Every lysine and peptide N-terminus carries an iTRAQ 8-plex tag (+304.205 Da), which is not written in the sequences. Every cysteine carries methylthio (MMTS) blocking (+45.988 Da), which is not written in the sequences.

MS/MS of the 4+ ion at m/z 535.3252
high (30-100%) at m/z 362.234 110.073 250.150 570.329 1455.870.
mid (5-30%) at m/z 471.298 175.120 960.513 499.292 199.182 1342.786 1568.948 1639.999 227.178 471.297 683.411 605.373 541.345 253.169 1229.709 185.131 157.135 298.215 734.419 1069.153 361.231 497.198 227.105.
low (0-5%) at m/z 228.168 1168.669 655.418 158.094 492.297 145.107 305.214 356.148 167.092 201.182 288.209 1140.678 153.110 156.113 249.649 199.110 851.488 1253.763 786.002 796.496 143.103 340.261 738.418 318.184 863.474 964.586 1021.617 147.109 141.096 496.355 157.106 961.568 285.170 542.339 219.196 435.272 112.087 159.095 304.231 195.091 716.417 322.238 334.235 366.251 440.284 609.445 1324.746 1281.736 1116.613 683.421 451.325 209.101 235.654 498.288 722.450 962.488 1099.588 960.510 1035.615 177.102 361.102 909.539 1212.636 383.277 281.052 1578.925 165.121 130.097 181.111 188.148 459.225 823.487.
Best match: GHALLILRPEELGFLR (prob. 0.99)
Mods: only the fixed ones
Formula: C92[13C]7H164N27[15N]O24
Theoretical neutral mass: 2137.2678 Da
Precursor mass error: +1.8 ppm
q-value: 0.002
From protein: ATP-dependent RNA helicase DDX18 (DDX18, Q9NVP1)
Measured neutral mass: 2137.272 Da
Matched peaks:
110.073 → imm H
112.087 → imm R-NH3
158.094 → y1-NH3
175.120 → y1
199.182 → internal-LL-CO
227.178 → internal-LL
250.150 → b2^2+
288.209 → y2
298.215 → internal-ALL
305.214 → intact tag
318.184 → internal-LGF
334.235 → a1
340.261 → internal-LLI
356.148 → internal-PEE
362.234 → b1
383.277 → internal-ILR
435.272 → y3
471.298 → a2
492.297 → y4
499.292 → b2
542.339 → a3
570.329 → b3
605.373 → y5
655.418 → a4
683.411 → b4
716.417 → y6-H2O
734.419 → y6
796.496 → b5
863.474 → y7
960.513 → y8
1099.588 → y9-NH3
1116.613 → y9
1229.709 → y10
1342.786 → y11
1455.870 → y12
1568.948 → y13
1639.999 → y14

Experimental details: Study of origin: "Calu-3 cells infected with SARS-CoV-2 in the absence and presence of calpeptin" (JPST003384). The sample was sourced from Homo sapiens. The sample: strain: Calu-3; material: cells. Digestion: trypsin. Mass spectrometer used: TripleTOF 5600.